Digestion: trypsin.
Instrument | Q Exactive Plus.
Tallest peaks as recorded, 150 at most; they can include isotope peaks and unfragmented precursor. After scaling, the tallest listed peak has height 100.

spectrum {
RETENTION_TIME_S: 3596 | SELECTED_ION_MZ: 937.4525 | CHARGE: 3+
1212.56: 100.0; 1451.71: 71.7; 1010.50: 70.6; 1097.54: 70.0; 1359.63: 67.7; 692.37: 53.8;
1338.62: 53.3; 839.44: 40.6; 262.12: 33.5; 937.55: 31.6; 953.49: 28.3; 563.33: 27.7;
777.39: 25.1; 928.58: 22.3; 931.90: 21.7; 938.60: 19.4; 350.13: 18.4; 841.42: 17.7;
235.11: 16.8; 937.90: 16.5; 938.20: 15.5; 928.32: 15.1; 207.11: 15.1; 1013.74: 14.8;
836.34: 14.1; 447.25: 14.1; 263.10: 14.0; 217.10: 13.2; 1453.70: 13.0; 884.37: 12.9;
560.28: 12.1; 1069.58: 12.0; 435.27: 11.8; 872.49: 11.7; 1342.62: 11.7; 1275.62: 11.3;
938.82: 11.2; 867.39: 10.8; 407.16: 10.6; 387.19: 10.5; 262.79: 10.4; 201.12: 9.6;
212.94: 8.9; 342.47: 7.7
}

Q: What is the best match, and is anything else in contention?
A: FNLDLTHPVEDGIFDSGNFEQFLR
Reliability: 99%

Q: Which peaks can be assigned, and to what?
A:
ion	m/z
internal FD-CO	235.11
b2	262.12
internal FD	263.10
internal FDS	350.13
internal FDSG	407.16
y3	435.27
y4	563.33
y5	692.37
y6	839.44
b7	841.42
y7	953.49
y8	1010.50
y9	1097.54
y10	1212.56
b12	1338.62
y11-NH3	1342.62
y11	1359.63
b13	1451.71

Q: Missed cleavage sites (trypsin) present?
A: The peptide contains none.

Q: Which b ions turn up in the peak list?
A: b2, b7, b12 and b13.

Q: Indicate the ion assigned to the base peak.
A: Peak at m/z 1212.56, assigned y10: the last 10 residues (DSGNFEQFLR), charge 1+.